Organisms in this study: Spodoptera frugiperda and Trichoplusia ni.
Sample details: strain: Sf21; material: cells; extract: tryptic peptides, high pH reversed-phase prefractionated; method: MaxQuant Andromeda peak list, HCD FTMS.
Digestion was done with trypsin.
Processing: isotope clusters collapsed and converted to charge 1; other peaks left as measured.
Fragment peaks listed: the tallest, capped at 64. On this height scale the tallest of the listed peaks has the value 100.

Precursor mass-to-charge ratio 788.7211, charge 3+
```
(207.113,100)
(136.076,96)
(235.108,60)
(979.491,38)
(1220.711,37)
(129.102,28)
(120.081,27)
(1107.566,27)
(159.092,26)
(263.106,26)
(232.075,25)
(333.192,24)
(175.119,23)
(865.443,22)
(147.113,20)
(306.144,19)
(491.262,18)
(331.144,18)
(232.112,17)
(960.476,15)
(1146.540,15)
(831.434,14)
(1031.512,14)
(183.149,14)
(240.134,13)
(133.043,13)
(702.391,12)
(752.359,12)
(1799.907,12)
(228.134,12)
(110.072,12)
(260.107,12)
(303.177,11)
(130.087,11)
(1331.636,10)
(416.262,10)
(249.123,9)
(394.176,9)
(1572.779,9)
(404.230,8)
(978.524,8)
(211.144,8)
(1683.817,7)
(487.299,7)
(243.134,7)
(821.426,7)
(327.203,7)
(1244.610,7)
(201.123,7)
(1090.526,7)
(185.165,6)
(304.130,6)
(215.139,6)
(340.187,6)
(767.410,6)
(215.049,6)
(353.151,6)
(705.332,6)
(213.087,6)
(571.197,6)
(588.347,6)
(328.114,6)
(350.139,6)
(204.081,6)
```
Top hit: AYAC[+57.0215]VVQLQSHQPDYISAWK [very high]
Formula: C107H158N28O31S
Monoisotopic mass: 2363.1369 Da
Error: +2.0 ppm
Labelled peaks:
| m/z | ion |
|---|---|
| 110.072 | Imm-H |
| 129.102 | y1-H2O |
| 130.087 | y1-NH3 |
| 133.043 | Imm-C(cam) |
| 136.076 | Imm-Y |
| 147.113 | y1 |
| 159.092 | Imm-W |
| 201.123 | IS internal |
| 204.081 | AC[+57.0215]-CO internal |
| 207.113 | a2 |
| 213.087 | PD internal |
| 228.134 | VQ internal |
| 232.075 | AC[+57.0215] internal |
| 232.112 | C[+57.0215]V-CO internal |
| 235.108 | b2 |
| 260.107 | C[+57.0215]V internal |
| 306.144 | b3 |
| 327.203 | VVQ internal |
| 331.144 | AC[+57.0215]V internal |
| 333.192 | y2 |
| 404.230 | y3 |
| 491.262 | y4 |
| 767.410 | y6 |
| 979.491 | y8 |
| 1090.526 | y9-NH3 |
| 1244.610 | y10 |
| 1331.636 | y11 |
| 1572.779 | y13 |
| 1683.817 | y14-NH3 |
| 1799.907 | y15 |